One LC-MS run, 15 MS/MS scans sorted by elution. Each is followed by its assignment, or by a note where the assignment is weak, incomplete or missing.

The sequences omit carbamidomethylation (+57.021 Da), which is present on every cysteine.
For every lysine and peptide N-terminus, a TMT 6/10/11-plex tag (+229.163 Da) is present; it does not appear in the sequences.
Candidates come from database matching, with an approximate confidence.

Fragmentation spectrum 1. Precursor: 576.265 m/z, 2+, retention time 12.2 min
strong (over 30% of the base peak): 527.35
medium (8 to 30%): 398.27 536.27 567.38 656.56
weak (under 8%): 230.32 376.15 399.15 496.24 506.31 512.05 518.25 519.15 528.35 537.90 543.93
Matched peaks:
y5	656.56
b2	496.24
b2-H3PO4	398.27
precursor-H3PO4²⁺	527.35
precursor-H2O²⁺	567.38
Putative peptide: VS(ph)PCHSR (good)
Monoisotopic mass: 1150.5157 Da

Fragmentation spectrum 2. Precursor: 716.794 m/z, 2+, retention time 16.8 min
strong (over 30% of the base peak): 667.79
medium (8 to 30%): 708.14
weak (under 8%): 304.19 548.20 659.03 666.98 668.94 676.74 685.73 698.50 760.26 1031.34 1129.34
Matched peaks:
y2	304.19
y4	548.20
b8	1129.34
b8-H3PO4	1031.34
precursor-H3PO4²⁺	667.79
Putative peptide: NTS(ph)ASDEDER (speculative); alternatively NTSAS(ph)DEDER (speculative); alternatively NT(ph)SASDEDER (speculative)
The fragments leave the site open.

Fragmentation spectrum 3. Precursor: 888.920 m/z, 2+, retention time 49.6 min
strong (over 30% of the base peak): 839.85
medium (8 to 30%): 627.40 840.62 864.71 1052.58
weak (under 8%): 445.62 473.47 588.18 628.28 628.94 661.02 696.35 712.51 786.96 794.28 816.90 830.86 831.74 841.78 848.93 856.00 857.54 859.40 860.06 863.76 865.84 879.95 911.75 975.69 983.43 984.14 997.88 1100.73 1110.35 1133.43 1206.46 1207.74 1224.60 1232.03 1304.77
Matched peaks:
y5	627.40
y12	1304.77
b3	473.47
b10-H3PO4	1052.58
precursor-H3PO4²⁺	839.85
precursor-H2O²⁺	879.95
y5 isotope	628.28
Putative peptide: GSVPAAAAES(ph)PSMHR (good)
Monoisotopic mass: 1775.8229 Da

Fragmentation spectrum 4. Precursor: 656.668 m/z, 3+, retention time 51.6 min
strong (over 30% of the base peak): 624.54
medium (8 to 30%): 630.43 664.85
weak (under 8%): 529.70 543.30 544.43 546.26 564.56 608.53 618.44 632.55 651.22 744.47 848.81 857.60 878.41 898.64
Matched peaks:
y5	543.30
y8	878.41
b8²⁺	546.26
y5 isotope	544.43
Putative peptide: AASPYSQRPAS(ph)PTAVR (tentative); alternatively AAS(ph)PYSQRPASPTAVR (speculative)
The fragments leave the site open.

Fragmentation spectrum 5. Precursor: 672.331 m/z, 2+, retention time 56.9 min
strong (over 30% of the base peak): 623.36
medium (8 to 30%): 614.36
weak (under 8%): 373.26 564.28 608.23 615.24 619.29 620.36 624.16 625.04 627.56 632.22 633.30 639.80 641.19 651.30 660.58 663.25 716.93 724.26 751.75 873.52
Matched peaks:
y3	373.26
b4	620.36
b7-H3PO4	873.52
precursor-H3PO4²⁺	623.36
precursor-H2O²⁺	663.25
Putative peptide: GAYVPSS(ph)PTR (fair); alternatively GAYVPS(ph)SPTR (speculative)
The fragments leave the site open.

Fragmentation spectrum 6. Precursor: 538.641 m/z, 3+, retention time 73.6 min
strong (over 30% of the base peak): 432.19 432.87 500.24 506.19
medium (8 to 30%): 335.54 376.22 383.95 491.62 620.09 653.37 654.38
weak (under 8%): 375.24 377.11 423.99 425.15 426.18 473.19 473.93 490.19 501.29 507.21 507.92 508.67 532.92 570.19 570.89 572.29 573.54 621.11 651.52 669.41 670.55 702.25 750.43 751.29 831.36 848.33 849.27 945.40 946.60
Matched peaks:
y1	376.22
y3	572.29
y4	669.41
y4²⁺	335.54
y5²⁺	383.95
y6²⁺	432.19
b5	751.29
b6	848.33
b7	945.40
b10²⁺	620.09
y7-H3PO4	946.60
y7-H3PO4²⁺	473.93
b5-H3PO4	653.37
b6-H3PO4	750.43
precursor-H3PO4³⁺	506.19
b5-H3PO4 isotope	654.38
Putative peptide: AAPTT(ph)PPPPVK (good); alternatively AAPT(ph)TPPPPVK (speculative)
The fragments leave the site open.
Monoisotopic mass: 1612.8995 Da

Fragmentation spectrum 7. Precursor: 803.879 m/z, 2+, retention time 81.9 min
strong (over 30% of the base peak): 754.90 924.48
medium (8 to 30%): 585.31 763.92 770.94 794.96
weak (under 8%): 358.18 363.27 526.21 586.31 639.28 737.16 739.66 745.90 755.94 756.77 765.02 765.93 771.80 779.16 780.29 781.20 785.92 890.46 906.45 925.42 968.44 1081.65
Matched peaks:
y4	526.21
y5	639.28
y8	924.48
b1	358.18
b7	968.44
y8-H2O	906.45
b4-H3PO4	585.31
precursor-H3PO4²⁺	754.90
precursor-H2O²⁺	794.96
b4-H3PO4 isotope	586.31
y8 isotope	925.42
Putative peptide: QTGS(ph)PGMIYSTR (good); alternatively QT(ph)GSPGMIYSTR (speculative)
The fragments leave the site open.
Monoisotopic mass: 1605.7425 Da

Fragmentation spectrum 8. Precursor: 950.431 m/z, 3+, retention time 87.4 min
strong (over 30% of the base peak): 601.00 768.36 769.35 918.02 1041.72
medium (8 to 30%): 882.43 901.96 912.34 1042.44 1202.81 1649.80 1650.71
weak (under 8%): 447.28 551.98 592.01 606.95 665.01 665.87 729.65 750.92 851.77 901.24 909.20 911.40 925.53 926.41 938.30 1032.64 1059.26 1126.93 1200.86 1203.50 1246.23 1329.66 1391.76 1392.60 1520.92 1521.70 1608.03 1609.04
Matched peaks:
y2	447.28
y9²⁺	601.00
y10	1329.66
y15²⁺	909.20
y18²⁺	1041.72
y21²⁺	1202.81
y22²⁺	1246.23
b5	768.36
b12	1391.76
b13	1520.92
b14	1649.80
y9-H3PO4²⁺	551.98
y18-H2O²⁺	1032.64
precursor-H3PO4³⁺	918.02
b5 isotope	769.35
b12 isotope	1392.60
b14 isotope	1650.71
Putative peptide: ESPPQPPADDGAEEPGSETS(ph)DAK (tentative); alternatively ESPPQPPADDGAEEPGS(ph)ETSDAK (speculative); alternatively ESPPQPPADDGAEEPGSET(ph)SDAK (speculative)
The fragments leave the site open.

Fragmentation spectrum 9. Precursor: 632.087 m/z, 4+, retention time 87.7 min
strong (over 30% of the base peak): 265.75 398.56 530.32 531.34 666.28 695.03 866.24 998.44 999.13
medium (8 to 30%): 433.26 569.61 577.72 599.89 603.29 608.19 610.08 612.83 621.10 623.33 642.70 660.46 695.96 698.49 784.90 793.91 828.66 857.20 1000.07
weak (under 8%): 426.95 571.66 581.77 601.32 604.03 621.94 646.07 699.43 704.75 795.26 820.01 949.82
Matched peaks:
y2	433.26
y3	530.32
y3²⁺	265.75
y4	601.32
y5	698.49
y6	795.26
y6²⁺	398.56
y7²⁺	426.95
y10²⁺	569.61
b7²⁺	695.03
b9²⁺	793.91
b11²⁺	866.24
b14²⁺	998.44
b6-H3PO4²⁺	581.77
b7-H3PO4²⁺	646.07
b9-H2O²⁺	784.90
b10-H2O²⁺	828.66
b14-H3PO4²⁺	949.82
y3 isotope	531.34
y5 isotope	699.43
Putative peptide: QES(ph)FTKEPTSGPPAPGK (fair); alternatively QESFT(ph)KEPTSGPPAPGK (speculative)
The fragments leave the site open.

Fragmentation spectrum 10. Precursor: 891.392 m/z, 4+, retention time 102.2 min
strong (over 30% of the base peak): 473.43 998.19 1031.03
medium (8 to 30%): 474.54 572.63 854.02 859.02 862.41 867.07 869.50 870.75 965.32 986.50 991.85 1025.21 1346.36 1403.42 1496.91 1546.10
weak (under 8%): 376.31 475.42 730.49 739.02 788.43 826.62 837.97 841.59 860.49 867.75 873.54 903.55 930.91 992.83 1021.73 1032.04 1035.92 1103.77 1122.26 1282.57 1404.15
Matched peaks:
y1	376.31
y2	473.43
y3	572.63
y6	873.54
y10²⁺	788.43
b4	730.49
b6	986.50
b8	1282.57
b19²⁺	1403.42
b22²⁺	1546.10
y15-H2O²⁺	1103.77
b5-NH3	841.59
b22-H3PO4²⁺	1496.91
precursor-H3PO4⁴⁺	867.07
y2 isotope	474.54
Putative peptide: EELEQQT(ph)DGDCDEEDDDKDGEVPK (good)
Monoisotopic mass: 3561.5434 Da

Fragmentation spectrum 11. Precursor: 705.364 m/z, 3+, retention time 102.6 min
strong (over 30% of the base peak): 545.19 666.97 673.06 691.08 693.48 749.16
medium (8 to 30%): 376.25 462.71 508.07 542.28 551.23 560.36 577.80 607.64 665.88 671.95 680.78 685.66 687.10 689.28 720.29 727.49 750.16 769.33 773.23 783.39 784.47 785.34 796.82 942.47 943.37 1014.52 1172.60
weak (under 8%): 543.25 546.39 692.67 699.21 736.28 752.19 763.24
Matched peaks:
y1	376.25
y3	560.36
y4	727.49
y5	784.47
y7	942.47
b8	1014.52
b8²⁺	508.07
b10	1172.60
b12²⁺	665.88
b9²⁺ or y9²⁺	551.23
precursor-H3PO4³⁺	673.06
y5 isotope	785.34
y7 isotope	943.37
Putative peptide: TSVPESIASAGTGS(ph)PSK (good)
Monoisotopic mass: 2113.0710 Da

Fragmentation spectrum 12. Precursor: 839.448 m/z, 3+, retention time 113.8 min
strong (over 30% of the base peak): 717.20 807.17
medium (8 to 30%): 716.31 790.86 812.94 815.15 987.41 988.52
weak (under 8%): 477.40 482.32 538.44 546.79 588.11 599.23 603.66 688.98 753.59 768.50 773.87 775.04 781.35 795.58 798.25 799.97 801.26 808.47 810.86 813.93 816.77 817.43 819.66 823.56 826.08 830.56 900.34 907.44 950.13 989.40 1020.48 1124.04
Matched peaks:
y2	477.40
b14²⁺	1020.48
b8-H3PO4	987.41
b5 or y8²⁺	716.31
b8-H3PO4 isotope	988.52
Putative peptide: SSAIQMGT(ph)PELEKETK (tentative); alternatively SS(ph)AIQMGTPELEKETK (speculative); alternatively S(ph)SAIQMGTPELEKETK (speculative)
The fragments leave the site open.

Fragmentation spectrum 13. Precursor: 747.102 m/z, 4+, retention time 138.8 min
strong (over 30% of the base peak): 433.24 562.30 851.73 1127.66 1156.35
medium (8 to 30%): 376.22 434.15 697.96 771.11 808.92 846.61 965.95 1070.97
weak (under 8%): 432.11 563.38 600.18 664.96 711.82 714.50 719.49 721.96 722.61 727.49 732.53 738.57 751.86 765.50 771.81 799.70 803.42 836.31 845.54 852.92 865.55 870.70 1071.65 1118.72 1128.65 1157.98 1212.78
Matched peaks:
y1	376.22
y2	433.24
y3	562.30
y5	732.53
y6	845.54
b9²⁺	600.18
b10²⁺	664.96
b13²⁺	836.31
b16²⁺	965.95
b18²⁺	1070.97
b19²⁺	1127.66
b20²⁺	1156.35
y5-H2O	714.50
y2 isotope	434.15
y3 isotope	563.38
Putative peptide: HGSGADSDY(ph)ENTQSGDPLLGLEGK (fair); alternatively HGSGADS(ph)DYENTQSGDPLLGLEGK (speculative); alternatively HGS(ph)GADSDYENTQSGDPLLGLEGK (speculative)
The fragments leave the site open.

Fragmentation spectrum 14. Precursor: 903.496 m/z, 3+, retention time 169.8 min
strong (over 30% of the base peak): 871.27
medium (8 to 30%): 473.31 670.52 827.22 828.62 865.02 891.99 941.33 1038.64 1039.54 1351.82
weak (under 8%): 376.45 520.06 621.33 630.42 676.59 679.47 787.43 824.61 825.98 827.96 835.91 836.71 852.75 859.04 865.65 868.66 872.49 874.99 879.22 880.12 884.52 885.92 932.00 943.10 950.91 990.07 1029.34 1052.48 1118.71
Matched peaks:
y1	376.45
y2	473.31
y5	828.62
y7	1038.64
y7²⁺	520.06
y10	1351.82
y10²⁺	676.59
y13²⁺	865.02
b11²⁺	884.52
b7-H3PO4²⁺	630.42
b10-H3PO4²⁺	787.43
b10-H2O²⁺	827.22
b12-H3PO4²⁺	891.99
b12-H2O²⁺	932.00
b7-H2O²⁺ or b14-H3PO4³⁺	670.52
precursor-H3PO4³⁺	871.27
y7 isotope	1039.54
Putative peptide: LKS(ph)LFTEPSEPLPEEPK (good); alternatively LKSLFT(ph)EPSEPLPEEPK (speculative)
The fragments leave the site open.
Monoisotopic mass: 2707.4694 Da

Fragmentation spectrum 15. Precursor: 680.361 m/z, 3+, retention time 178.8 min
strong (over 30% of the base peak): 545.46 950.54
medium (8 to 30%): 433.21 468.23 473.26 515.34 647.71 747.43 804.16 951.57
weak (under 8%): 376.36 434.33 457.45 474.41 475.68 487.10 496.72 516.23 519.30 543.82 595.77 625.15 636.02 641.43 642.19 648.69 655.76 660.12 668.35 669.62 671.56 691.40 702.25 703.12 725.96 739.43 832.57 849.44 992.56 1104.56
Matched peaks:
y1	376.36
y2	473.26
y6²⁺	468.23
y7	992.56
y8²⁺	545.46
y9²⁺	595.77
y11²⁺	725.96
b4	702.25
b5	849.44
b6	950.54
b8	1104.56
b13²⁺	832.57
b7-H2O²⁺	515.34
b8-H2O²⁺	543.82
precursor-H3PO4³⁺	647.71
y2 isotope	474.41
b6 isotope	951.57
Putative peptide: IDMIFTPGPPST(ph)PK (fair); alternatively IDMIFTPGPPS(ph)TPK (speculative)
The fragments leave the site open.

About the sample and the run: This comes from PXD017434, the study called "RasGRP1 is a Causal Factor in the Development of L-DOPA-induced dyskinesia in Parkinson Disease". The sample analysed here came from Mus musculus. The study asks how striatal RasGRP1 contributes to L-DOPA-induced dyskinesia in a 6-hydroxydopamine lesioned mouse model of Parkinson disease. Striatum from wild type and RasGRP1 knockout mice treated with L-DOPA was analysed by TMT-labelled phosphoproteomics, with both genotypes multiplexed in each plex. Conditions of this sample: material: striatum; treatment: L-DOPA; extract: phosphopeptide enrichment (Fe-NTA). The protein sample was treated with trypsin for digestion. Instrument and fragmentation method: Orbitrap Fusion, CID. Low-resolution MS/MS; allow 0.5 m/z on fragment masses.